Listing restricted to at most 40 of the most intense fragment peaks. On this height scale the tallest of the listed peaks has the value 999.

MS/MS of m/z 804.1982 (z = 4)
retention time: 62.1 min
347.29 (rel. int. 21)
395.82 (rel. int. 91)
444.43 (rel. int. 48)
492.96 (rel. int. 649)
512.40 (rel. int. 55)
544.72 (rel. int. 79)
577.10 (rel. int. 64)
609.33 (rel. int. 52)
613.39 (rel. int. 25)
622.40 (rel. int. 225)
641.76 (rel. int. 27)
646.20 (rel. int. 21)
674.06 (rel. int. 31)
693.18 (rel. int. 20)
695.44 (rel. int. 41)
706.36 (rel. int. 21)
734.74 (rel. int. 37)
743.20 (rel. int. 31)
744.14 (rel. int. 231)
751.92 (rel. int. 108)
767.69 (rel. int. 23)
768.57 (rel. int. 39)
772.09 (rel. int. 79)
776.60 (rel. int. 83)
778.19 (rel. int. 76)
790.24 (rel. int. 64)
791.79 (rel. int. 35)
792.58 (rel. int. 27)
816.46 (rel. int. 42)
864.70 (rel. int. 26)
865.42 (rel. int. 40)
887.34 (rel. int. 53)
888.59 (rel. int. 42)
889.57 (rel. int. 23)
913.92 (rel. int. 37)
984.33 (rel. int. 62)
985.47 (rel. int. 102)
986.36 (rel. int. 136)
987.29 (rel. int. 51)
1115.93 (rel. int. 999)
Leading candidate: (+229.16)-RVNQSENSVPPPPPPPPPLPPPPPNPIR (0.90)
Modifications: a TMT 6/10/11-plex tag on the N-terminus
Molecular formula: C145[13C]4H234N39[15N]O39
Error: -0.8 ppm
Bond coverage: 8 of 27
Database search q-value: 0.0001
Protein: Shootin-1 (Shtn1, Q8K2Q9)
Labelled peaks:
347.29 (rel. int. 21) [?]
395.82 (rel. int. 91) [y7(2+)]
444.43 (rel. int. 48) [?]
492.96 (rel. int. 649) [y9(2+)]
512.40 (rel. int. 55) [?]
544.72 (rel. int. 79) [?]
577.10 (rel. int. 64) [?]
609.33 (rel. int. 52) [?]
613.39 (rel. int. 25) [?]
622.40 (rel. int. 225) [b9(2+)]
641.76 (rel. int. 27) [?]
646.20 (rel. int. 21) [y12(2+)]
674.06 (rel. int. 31) [?]
693.18 (rel. int. 20) [y6]
695.44 (rel. int. 41) [?]
706.36 (rel. int. 21) [?]
734.74 (rel. int. 37) [?]
743.20 (rel. int. 31) [y14(2+)]
744.14 (rel. int. 231) [?]
751.92 (rel. int. 108) [?]
767.69 (rel. int. 23) [?]
768.57 (rel. int. 39) [?]
772.09 (rel. int. 79) [?]
776.60 (rel. int. 83) [?]
778.19 (rel. int. 76) [?]
790.24 (rel. int. 64) [y7]
791.79 (rel. int. 35) [y15(2+)]
792.58 (rel. int. 27) [?]
816.46 (rel. int. 42) [b13(2+)]
864.70 (rel. int. 26) [?]
865.42 (rel. int. 40) [?]
887.34 (rel. int. 53) [y8]
888.59 (rel. int. 42) [?]
889.57 (rel. int. 23) [?]
913.92 (rel. int. 37) [?]
984.33 (rel. int. 62) [y9]
985.47 (rel. int. 102) [?]
986.36 (rel. int. 136) [y19(2+)]
987.29 (rel. int. 51) [?]
1115.93 (rel. int. 999) [b19(2+)]

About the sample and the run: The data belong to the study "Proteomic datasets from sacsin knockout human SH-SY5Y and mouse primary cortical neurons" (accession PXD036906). Sample from Mus musculus. Digestion enzyme: trypsin. Frag. method: CID. MS2 resolution: low (0.5 m/z tolerance).